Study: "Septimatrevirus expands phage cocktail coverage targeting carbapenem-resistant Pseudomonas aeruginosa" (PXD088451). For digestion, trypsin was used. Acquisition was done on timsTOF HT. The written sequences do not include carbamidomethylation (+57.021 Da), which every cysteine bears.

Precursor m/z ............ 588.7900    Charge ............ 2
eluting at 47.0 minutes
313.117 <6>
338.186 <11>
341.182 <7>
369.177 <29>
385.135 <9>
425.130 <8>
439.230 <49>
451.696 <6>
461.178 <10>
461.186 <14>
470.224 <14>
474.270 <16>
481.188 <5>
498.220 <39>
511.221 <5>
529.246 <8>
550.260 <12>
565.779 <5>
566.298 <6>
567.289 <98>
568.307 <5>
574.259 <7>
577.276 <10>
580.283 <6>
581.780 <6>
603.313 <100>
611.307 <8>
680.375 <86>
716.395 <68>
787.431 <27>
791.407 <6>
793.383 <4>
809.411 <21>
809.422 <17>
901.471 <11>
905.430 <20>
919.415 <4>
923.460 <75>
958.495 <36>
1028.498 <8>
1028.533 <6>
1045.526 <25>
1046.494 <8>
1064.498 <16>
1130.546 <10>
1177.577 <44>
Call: MSGNAIELDAR
Assignment confidence: high
Chemical formula: C47H81N15O18S; Calculated monoisotopic mass: 1175.5605 Da; Share of listed intensity explained: 32%; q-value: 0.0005; Observed mass: 1175.565 Da
Assigned peaks:
b5 461.178
y4 474.270
b6 574.259
precursor-NH3 2+ 580.283
y5 603.313
y6 716.395
y7 787.431
y8 901.471
y9 958.495
y10-NH3 1028.498
y10 1045.526